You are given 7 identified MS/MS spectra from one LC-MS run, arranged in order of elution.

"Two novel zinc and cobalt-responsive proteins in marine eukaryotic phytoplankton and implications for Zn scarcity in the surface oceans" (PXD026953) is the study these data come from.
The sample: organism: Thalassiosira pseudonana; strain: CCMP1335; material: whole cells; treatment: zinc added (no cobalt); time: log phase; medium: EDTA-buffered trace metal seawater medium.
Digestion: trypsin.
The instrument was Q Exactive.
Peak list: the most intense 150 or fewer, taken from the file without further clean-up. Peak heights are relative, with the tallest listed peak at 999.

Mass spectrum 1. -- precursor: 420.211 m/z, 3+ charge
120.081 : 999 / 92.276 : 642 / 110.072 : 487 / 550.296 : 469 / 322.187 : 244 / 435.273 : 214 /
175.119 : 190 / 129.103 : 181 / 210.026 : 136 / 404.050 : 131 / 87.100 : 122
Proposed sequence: QAHDSGIDIFR - 90%
Matched peaks: 110.072 immonium H, 120.081 immonium F, 175.119 y1, 322.187 y2, 435.273 y3, 550.296 y4

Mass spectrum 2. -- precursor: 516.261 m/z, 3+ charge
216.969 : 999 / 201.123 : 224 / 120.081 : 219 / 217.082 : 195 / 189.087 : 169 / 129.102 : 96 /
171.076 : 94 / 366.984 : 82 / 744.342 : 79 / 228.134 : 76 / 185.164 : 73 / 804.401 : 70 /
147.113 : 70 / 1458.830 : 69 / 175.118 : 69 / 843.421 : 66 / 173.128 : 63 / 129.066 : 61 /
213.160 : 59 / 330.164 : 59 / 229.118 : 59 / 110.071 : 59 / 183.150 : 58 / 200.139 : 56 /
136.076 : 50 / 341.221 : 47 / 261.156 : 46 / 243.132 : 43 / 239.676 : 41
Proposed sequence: TDIVQFVHTNMNK - 99%
Matched peaks: 110.071 immonium H, 120.081 immonium F, 129.102 y1-H2O, 147.113 y1, 189.087 a2, 217.082 b2, 261.156 y2, 330.164 b3, 341.221 internal IVQ, 744.342 y6, 843.421 y7

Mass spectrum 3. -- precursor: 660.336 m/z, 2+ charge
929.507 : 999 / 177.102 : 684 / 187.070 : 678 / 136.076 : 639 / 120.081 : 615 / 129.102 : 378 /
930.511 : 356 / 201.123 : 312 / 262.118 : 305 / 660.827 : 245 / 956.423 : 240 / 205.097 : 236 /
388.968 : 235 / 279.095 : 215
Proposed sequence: GFGEPIAMEGALK - 90%
Matched peaks: 120.081 immonium F, 129.102 y1-H2O, 177.102 a2, 187.070 internal GE, 205.097 b2, 262.118 b3, 929.507 y9, 930.511 y9 isotope

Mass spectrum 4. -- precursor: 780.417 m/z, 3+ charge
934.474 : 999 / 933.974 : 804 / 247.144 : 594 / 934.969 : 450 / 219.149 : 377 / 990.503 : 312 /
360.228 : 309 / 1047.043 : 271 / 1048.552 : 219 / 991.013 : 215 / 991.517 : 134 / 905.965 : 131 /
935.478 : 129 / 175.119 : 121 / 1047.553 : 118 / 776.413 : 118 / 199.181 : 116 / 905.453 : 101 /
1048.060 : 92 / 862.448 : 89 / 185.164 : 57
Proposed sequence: FVLIGSGNPEEGELRPQLLDR - 90%
Matched peaks: 175.119 y1, 219.149 a2, 247.144 b2, 360.228 b3, 776.413 y13^2, 905.453 y16^2, 933.974 y17^2, 934.474 y17^2 isotope, 934.969 y17^2 2nd isotope, 935.478 y17^2 3rd isotope, 990.503 y18^2, 991.013 y18^2 isotope, 991.517 y18^2 2nd isotope, 1047.043 y19^2, 1047.553 y19^2 isotope, 1048.060 y19^2 2nd isotope

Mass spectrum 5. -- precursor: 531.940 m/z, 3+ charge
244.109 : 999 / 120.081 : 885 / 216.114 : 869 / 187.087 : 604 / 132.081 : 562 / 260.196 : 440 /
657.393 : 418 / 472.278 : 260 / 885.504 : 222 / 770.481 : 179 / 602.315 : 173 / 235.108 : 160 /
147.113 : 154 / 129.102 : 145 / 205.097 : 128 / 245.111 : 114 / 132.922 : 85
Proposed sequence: GWFGNFDIGKPDLK - 99%
Matched peaks: 120.081 immonium F, 129.102 y1-H2O, 147.113 y1, 205.097 internal FG, 216.114 a2, 244.109 b2, 245.111 b2 isotope, 260.196 y2, 472.278 y4, 602.315 y11^2, 657.393 y6, 770.481 y7, 885.504 y8

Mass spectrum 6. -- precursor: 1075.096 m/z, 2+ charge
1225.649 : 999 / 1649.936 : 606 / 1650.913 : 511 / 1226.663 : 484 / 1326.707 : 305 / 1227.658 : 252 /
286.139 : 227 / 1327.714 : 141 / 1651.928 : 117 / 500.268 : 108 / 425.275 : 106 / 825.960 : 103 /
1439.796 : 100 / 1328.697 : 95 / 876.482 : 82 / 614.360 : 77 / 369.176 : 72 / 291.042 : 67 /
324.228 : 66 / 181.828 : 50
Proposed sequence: GLDLTPLLTPASELNPTAGIR - 90%
Matched peaks: 286.139 b3, 324.228 internal PLL, 425.275 internal LTPL, 500.268 b5, 614.360 y6, 1225.649 y12, 1226.663 y12 isotope, 1227.658 y12 2nd isotope, 1326.707 y13, 1327.714 y13 isotope, 1439.796 y14, 1649.936 y16

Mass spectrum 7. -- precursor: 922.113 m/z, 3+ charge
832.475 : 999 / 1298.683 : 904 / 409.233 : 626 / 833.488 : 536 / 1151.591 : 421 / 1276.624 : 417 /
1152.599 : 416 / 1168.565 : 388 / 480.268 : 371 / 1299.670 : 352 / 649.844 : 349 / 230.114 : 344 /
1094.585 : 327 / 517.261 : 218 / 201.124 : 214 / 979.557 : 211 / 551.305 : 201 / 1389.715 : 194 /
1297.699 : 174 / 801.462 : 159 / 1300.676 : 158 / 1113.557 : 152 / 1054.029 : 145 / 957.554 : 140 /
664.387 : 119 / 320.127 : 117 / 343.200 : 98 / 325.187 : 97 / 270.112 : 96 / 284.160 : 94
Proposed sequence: SLTQSGESDLYGEVFGDFPALAAPHR - 90%
Matched peaks: 201.124 b2, 230.114 internal TQ, 284.160 b3-H2O, 320.127 internal FGD, 325.187 internal LTQ-H2O, 343.200 internal LTQ, 409.233 y3, 480.268 y4, 517.261 b5, 551.305 y5, 649.844 y12^2, 664.387 y6, 832.475 y8, 979.557 y9, 1094.585 y10, 1151.591 y11, 1152.599 y11 isotope, 1298.683 y12